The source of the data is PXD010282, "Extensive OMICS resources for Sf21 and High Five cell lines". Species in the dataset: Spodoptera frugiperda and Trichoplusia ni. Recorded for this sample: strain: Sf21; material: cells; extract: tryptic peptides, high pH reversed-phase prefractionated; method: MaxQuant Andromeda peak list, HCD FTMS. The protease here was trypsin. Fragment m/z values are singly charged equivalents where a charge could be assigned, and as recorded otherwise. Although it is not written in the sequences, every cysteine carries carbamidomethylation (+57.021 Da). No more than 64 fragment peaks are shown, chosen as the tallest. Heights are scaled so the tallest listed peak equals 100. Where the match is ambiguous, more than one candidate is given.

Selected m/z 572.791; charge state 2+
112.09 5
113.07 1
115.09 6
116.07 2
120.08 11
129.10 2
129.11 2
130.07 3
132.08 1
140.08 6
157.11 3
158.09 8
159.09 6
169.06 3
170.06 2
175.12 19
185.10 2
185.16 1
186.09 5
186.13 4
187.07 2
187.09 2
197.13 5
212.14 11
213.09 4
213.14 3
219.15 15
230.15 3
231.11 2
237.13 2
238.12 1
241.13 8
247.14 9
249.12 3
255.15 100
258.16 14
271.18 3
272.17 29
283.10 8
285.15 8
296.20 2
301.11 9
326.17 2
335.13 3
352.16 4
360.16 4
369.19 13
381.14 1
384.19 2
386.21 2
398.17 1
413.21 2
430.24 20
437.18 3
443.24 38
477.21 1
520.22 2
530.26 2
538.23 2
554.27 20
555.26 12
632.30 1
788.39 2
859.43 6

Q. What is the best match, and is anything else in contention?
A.
1. WVAGVSDPSAR	firm

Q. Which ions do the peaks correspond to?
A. [(175.12, "y1"), (430.24, "y4"), (632.30, "y6"), (788.39, "y8"), (859.43, "y9"), (157.11, "y1-H2O"), (158.09, "y1-NH3"), (413.21, "y4-NH3"), (258.16, "a2"), (112.09, "immonium R-NH3"), (129.11, "immonium R"), (159.09, "immonium W")]

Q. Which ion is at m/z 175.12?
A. It is y1 at m/z 175.12: the last residue (R), charge 1+.

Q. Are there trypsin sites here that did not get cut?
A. Zero missed sites.